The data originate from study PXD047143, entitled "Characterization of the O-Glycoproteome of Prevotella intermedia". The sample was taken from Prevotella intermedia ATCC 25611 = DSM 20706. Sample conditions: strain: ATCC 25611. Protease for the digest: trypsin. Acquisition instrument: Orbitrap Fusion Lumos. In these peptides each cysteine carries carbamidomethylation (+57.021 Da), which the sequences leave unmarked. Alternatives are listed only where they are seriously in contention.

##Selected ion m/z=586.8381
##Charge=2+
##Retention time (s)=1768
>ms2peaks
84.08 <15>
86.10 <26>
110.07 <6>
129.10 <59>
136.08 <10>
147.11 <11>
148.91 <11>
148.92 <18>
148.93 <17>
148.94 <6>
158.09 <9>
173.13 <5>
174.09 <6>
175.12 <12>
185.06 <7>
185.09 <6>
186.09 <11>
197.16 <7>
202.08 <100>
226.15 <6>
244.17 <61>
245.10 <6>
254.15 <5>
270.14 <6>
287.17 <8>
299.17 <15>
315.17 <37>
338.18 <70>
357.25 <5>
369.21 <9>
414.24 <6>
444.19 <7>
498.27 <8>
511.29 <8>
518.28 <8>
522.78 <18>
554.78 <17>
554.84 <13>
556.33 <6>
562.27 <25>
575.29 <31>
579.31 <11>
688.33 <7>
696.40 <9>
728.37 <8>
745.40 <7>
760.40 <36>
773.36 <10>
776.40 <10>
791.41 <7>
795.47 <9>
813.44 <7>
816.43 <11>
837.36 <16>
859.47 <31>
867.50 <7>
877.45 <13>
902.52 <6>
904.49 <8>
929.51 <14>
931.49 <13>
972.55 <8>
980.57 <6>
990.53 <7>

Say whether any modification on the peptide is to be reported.
Yes. Modification(s): oxidation on M4.

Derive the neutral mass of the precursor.
The neutral mass is 1171.662 Da, from (m/z − 1.00728) × 2.

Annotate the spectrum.
147.11	y1
244.17	y2
357.25	y3
931.49	y8
816.43	b7
929.51	b8
129.10	y1-H2O
226.15	y2-H2O
867.50	y8-CH4SO
980.57	y9-CH4SO
554.84	precursor-CH4SO++
84.08	imm(K-NH3)
86.10	imm(L/I)

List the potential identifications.
  KIDM(ox)VVNIPK | 99%

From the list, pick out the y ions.
y1, y2, y3 and y8.

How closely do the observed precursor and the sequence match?
With a calculated m/z of 586.8390, the error comes to -1.6 ppm.

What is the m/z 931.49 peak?
The peak at m/z 931.49 is y8: the last 8 residues (DMVVNIPK), charge 1+.

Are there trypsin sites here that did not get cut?
Missed after K1; count 1.